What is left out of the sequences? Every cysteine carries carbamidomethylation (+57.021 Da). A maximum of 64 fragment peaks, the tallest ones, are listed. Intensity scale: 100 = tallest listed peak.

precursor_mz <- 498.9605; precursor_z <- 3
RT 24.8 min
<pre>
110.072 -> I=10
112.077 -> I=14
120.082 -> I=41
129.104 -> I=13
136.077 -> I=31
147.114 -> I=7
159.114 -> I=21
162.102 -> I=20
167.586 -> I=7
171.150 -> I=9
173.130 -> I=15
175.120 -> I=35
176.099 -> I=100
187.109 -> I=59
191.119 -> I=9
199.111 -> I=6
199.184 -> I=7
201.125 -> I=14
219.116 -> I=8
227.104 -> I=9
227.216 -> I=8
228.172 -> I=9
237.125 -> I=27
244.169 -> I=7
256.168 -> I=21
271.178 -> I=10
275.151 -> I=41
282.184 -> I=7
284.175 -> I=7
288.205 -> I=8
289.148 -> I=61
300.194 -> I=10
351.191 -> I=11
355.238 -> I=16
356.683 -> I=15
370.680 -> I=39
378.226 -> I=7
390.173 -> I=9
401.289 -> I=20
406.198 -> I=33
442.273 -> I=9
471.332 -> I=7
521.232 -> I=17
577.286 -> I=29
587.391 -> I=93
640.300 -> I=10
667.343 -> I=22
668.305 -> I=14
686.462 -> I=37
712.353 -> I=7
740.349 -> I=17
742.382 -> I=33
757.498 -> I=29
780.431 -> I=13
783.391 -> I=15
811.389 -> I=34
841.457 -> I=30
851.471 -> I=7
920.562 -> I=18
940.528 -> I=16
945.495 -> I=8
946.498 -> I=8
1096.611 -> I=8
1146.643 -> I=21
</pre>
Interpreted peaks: H immonium = 110.07, y1-H2O = 129.10, y1 = 147.11, a2 = 173.13, b2 = 201.13, b3-H2O = 282.18, y2 = 284.18, b3 = 300.19, y7 = 742.38, y8 = 841.46, y9 = 940.53, y10 = 1096.61
Best match: ISVVK[Formyl]VVGSNISHK
Assignment confidence: uncertain, 40%
Lower-ranked matches: another sequence or form, uncertain, 60%
Observed mass: 1493.860 Da

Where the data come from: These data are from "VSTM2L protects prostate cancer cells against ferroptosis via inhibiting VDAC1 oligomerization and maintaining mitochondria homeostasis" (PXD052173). The sample was prepared from Homo sapiens. Sample conditions: strain: LNCaP; material: cells; health: prostate cancer; genotype: overexpression of 3xFlag-VSTM2L; treatment: anti-Flag pull-down of VSTM2L; extract: anti-Flag immunoprecipitate, gel bands. Digestion of the proteins employed trypsin. Acquisition: HCD on Q Exactive HF.